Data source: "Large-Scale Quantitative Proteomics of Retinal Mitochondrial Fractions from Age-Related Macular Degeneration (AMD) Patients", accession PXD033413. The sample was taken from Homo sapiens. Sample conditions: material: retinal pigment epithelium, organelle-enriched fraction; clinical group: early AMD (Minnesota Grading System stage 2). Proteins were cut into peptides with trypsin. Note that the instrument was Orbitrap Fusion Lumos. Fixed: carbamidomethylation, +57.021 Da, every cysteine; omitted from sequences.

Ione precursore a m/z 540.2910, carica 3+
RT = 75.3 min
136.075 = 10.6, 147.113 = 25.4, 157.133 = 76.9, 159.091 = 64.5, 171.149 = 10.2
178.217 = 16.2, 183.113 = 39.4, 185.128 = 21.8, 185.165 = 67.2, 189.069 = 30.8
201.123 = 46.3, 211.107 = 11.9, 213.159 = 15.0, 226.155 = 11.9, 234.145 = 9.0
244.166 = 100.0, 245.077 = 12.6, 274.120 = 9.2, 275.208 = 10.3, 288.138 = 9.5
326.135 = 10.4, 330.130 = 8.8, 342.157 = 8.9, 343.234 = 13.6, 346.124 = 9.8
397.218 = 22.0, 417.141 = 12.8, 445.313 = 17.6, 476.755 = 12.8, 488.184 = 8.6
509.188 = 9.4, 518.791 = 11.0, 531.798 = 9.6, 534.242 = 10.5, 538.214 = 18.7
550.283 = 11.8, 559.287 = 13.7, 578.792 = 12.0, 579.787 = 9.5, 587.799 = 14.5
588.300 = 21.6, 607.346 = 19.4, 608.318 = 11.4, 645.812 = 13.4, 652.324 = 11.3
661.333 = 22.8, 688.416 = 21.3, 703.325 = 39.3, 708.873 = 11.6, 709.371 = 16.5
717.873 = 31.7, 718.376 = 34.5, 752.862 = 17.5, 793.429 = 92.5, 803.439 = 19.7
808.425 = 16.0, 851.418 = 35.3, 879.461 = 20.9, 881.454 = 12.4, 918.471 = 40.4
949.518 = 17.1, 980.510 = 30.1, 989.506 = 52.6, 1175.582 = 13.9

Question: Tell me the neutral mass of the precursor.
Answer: From (m/z − 1.00728) × 3 we get 1617.851 Da.

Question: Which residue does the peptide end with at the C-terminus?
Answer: The residue is lysine (K).

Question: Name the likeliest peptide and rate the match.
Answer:
  ALLFGHTASITCLSK (prob. 99%)

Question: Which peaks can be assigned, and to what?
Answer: {"147.113": "y1", "234.145": "y2", "808.425": "y7", "879.461": "y8", "980.510": "y9", "559.287": "y10^2", "587.799": "y11^2", "661.333": "y12^2", "717.873": "y13^2", "185.128": "b2", "550.283": "y10-18^2", "578.792": "y11-18^2", "652.324": "y12-18^2", "708.873": "y13-18^2", "397.218": "b8-18^2", "157.133": "a2", "342.157": "internal-FGH", "709.371": "y13-18^2 M+1", "718.376": "y13^2 M+1"}

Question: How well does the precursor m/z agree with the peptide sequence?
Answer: By calculation the m/z is 540.2922, which means an error of -2.3 ppm.